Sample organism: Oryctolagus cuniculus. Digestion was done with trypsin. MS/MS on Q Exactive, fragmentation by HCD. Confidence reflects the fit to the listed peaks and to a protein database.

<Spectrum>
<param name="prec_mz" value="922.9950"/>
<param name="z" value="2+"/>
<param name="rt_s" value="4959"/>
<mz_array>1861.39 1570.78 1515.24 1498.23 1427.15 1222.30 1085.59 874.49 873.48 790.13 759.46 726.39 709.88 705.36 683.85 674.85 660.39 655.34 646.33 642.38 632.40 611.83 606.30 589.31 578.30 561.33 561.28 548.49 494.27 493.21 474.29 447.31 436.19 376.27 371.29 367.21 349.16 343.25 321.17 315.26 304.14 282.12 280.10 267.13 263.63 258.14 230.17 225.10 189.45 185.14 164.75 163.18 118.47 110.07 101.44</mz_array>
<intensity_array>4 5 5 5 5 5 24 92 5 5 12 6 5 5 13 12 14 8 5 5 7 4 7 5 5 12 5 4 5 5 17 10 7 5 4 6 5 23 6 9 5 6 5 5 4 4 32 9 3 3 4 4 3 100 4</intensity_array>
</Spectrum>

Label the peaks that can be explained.
267.13 (y2) | 343.25 (b1) | 474.29 (b2) | 561.33 (b3) | 660.39 (b4) | 759.46 (b5) | 874.49 (b6) | 1085.59 (b8) | 611.83 (b9^2) | 655.34 (b10^2) | 683.85 (b11^2) | 642.38 (b4-H2O) | 646.33 (b10-H2O^2) | 674.85 (b11-H2O^2) | 315.26 (a1) | 632.40 (a4) | 225.10 (int(HS)) | 258.14 (int(SGL)) | 282.12 (int(HSG)) | 349.16 (int(PNH)) | 436.19 (int(PNHS)) | 493.21 (int(PNHSG)) | 606.30 (int(PNHSGL)) | 110.07 (immonium H) | 230.17 (intact tag)

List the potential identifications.
[+229.1629]-IMSVVDPNHSGLVTF [0.99]